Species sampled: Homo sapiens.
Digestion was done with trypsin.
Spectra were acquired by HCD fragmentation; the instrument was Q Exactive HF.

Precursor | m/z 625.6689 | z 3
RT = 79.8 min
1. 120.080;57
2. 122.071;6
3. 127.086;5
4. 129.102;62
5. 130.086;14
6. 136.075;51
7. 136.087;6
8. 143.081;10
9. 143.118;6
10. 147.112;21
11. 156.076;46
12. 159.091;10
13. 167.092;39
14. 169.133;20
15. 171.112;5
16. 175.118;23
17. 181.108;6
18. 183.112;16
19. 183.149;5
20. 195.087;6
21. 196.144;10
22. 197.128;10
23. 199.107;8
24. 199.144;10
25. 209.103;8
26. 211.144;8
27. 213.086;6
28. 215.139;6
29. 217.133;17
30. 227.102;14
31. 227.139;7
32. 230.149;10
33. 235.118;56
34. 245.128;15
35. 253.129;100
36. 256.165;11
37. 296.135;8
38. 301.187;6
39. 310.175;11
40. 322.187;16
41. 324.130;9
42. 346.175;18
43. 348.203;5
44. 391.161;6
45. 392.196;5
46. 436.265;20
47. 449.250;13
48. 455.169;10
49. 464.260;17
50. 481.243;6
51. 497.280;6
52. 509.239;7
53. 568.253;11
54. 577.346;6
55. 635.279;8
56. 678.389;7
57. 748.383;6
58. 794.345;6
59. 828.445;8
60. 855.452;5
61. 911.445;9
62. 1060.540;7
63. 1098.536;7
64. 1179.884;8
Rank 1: AALAHPFFQDVTKPVPH [near certain]
PTMs: none; Calculated monoisotopic mass: 1873.9839 Da; Error: +0.5 ppm; Bonds covered: 10 of 16; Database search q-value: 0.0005; Protein match: Cyclin-dependent kinase 2 (CDK2, P24941); Organism: Homo sapiens; Observed mass: 1873.985 Da; Order taken from the database: A4-H5, P6-F8, Q9-D10, P14-V15
Annotation: 120.080 [imm. F]; 143.081 [b2]; 156.076 [y1]; 235.118 [y2-H2O]; 253.129 [y2]; 256.165 [b3]; 322.187 [LAH internal]; 391.161 [FQD internal]; 392.196 [PFF internal]; 436.265 [a5]; 449.250 [y4]; 464.260 [b5]; 577.346 [y5]; 635.279 [PFFQD internal]; 678.389 [y6]; 855.452 [b8]; 1098.536 [b10]